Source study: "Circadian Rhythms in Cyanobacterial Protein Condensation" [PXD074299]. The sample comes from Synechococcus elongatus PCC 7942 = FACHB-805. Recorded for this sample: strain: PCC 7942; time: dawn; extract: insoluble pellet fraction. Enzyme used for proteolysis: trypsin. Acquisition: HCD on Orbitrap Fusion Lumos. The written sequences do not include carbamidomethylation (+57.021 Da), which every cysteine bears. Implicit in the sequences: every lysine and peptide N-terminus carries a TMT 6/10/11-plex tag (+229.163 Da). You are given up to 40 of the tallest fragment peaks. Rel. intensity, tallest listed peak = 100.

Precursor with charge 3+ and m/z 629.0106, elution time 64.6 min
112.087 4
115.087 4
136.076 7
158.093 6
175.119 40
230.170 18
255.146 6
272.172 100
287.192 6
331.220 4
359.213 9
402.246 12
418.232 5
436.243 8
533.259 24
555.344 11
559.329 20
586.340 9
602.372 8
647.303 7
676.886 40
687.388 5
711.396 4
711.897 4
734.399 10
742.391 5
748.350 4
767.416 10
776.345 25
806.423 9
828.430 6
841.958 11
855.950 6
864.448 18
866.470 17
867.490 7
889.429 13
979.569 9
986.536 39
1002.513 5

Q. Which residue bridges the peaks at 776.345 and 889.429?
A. The step is 113.084; leucine or isoleucine (L/I) has residue mass 113.084 and matches it.

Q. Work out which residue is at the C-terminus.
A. Arginine (R).

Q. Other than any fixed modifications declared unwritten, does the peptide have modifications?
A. Yes (deamidation on N3).

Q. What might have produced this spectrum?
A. GMN(deam)GGEIIVRPEAGVR [99%]

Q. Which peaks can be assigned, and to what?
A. imm R-NH3 at 112.087 | y1-NH3 at 158.093 | y1 at 175.119 | cleaved tag at 230.170 | b1 at 287.192 | y4 at 402.246 | b2 at 418.232 | b3 at 533.259 | y10++ at 555.344 | b5 at 647.303 | y13++ at 676.886 | y14++ at 734.399 | b12++ at 742.391 | a6 at 748.350 | y7-NH3 at 767.416 | b6 at 776.345 | b14++ at 806.423 | b15++ at 855.950 | b7 at 889.429 | y9-NH3 at 979.569 | b8 at 1002.513

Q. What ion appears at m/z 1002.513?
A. The annotation at m/z 1002.513 is b8, which stands for the first 8 residues (GMNGGEII), charge 1+.

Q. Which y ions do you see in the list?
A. y1, y4, y10, y13 and y14.